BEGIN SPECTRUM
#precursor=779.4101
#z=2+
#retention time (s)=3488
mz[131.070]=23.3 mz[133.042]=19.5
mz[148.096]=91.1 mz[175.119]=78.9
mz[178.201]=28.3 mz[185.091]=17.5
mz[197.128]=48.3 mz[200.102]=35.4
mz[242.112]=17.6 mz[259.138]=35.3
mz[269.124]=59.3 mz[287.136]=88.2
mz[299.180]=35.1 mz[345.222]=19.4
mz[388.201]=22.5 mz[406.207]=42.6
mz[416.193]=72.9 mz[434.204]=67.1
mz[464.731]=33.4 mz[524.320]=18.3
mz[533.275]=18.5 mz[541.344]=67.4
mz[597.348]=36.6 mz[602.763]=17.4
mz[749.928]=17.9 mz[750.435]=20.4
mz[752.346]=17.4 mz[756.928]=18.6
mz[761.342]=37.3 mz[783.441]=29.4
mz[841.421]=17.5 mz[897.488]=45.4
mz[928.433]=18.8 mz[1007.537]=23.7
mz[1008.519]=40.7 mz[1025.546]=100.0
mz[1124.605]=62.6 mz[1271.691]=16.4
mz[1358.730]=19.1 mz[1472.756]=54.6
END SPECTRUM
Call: [Dimethyl]-GGGSFVQNNQPVGLR
Estimated probability: 90%
Alternative assignments: none
Intensity explained: 66%
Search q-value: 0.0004
From protein: Kinesin-1 heavy chain (Kif5b, Q61768)
Observed mass: 1556.806 Da
Explained peaks:
175.119  y1
345.222  y3
541.344  y5
783.441  y7
897.488  y8
1025.546  y9
1124.605  y10
1271.691  y11
1358.730  y12
1472.756  y14
200.102  b3
287.136  b4
434.204  b5
533.275  b6
524.320  y5-NH3
1008.519  y9-NH3
269.124  b4-H2O
416.193  b5-H2O
259.138  a4
406.207  a5
197.128  int(PV)

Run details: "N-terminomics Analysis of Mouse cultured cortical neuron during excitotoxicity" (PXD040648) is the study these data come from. Species sampled: Mus musculus. The sample: strain: C57BL/6; material: primary cortical neurons (embryonic, 7 days in vitro); medium: neurobasal medium with B27; extract: N-terminal peptide enrichment (TAILS); fraction: fraction 1. Peptides were produced with trypsin as the protease. Instrument and fragmentation method: LTQ Orbitrap, HCD.